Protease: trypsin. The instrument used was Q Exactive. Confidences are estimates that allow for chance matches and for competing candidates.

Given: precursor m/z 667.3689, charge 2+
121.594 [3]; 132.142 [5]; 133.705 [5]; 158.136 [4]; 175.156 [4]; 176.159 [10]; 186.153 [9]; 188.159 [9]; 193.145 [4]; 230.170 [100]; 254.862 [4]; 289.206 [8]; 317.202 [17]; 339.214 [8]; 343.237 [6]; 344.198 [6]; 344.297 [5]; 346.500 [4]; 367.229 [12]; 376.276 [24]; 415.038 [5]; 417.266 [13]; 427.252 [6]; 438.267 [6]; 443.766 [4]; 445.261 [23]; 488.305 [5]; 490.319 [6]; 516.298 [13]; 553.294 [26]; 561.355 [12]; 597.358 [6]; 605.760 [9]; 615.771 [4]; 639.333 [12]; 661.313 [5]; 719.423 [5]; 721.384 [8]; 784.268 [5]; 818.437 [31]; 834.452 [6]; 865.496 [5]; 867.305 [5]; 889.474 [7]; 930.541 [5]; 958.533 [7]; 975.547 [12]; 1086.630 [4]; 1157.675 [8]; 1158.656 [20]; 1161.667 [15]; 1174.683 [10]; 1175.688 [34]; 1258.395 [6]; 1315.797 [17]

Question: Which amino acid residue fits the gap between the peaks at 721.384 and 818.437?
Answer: gap=97.053; residue=proline (P); residue mass=97.053

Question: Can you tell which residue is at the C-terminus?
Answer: K (lysine).

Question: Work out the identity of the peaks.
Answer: 376.276 -> y1 +K[TMT6plex]; 490.319 -> y2 +N; 561.355 -> y3 +A; 721.384 -> y4 +C[Carbamidomethyl]; 818.437 -> y5 +P; 889.474 -> y6 +A; 317.202 -> b1 +[TMT6plex]-S; 445.261 -> b2 +Q; 516.298 -> b3 +A; 427.252 -> b2-H2O; 289.206 -> a1; 417.266 -> a2; 488.305 -> a3; 230.170 -> tag ion

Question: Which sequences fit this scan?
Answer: [TMT6plex]-SQAPC[Carbamidomethyl]ANK[TMT6plex] (0.99)

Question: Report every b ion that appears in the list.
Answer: b1, b2 and b3.